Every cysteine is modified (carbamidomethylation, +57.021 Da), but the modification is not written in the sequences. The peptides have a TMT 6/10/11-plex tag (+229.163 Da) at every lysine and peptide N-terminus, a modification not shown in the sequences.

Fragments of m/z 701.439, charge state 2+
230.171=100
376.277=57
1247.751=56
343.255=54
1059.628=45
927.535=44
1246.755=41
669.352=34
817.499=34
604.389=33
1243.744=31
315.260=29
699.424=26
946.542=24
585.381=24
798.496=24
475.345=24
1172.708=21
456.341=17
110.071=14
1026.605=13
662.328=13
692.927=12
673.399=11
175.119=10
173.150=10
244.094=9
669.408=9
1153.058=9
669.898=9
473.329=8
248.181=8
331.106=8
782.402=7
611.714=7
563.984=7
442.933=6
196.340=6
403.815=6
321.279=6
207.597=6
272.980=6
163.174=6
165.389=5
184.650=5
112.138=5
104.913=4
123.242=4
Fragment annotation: 376.28 (y1 +K); 475.35 (y2 +V); 604.39 (y3 +E); 817.50 (y5 +NV); 946.54 (y6 +E); 1059.63 (y7 +L); 343.26 (b1 +I); 456.34 (b2 +L); 585.38 (b3 +E); 699.42 (b4 +N); 798.50 (b5 +V); 927.54 (b6 +E); 1026.61 (b7 +V); 315.26 (a1); 692.93 (p-NH3²⁺); 244.09 (internal EN); 230.17 (cleaved tag)
Putative peptide: ILENVEVK
Estimated confidence: confident
Mods: only the fixed ones
Chemical formula: C58[13C]8H114N12[15N]2O18
Monoisotopic mass: 1400.8645 Da
Share of listed intensity explained: 60%
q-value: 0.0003
Organism: Felis catus
Observed mass: 1400.863 Da
Order taken from the database: none

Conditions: Species: Felis catus. Sample details: material: kidney medulla. Protease for the digest: trypsin. MS instrument: Orbitrap Fusion Lumos.